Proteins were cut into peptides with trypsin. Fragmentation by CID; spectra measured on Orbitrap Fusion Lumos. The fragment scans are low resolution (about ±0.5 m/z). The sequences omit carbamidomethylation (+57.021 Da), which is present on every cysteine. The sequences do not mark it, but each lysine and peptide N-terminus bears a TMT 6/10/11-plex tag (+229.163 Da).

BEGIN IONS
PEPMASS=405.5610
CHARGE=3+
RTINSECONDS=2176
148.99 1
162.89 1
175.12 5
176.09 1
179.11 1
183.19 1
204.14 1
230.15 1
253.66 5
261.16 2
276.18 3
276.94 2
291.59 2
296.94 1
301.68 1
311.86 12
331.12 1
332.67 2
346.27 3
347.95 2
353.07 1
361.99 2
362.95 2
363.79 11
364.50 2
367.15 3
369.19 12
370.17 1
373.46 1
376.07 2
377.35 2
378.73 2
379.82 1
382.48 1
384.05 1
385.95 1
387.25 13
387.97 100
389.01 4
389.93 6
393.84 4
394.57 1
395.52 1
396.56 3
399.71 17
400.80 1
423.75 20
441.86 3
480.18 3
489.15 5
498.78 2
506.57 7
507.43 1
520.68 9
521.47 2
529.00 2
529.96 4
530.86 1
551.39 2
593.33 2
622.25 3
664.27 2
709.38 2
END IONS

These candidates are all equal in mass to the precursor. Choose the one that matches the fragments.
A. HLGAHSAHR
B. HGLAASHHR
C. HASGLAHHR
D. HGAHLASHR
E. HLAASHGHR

E (HLAASHGHR).

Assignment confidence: 0.99
Assigned peaks: 175.12 y1; 369.19 y3; 253.66 y4^2; 332.67 y6^2; 367.15 b1; 480.18 b2; 551.39 b3; 276.18 b3^2; 622.25 b4; 709.38 b5; 423.75 b6^2; 520.68 b8^2; 311.86 b4^2 or y2; 399.71 precursor-H2O^3; 370.17 y3 13C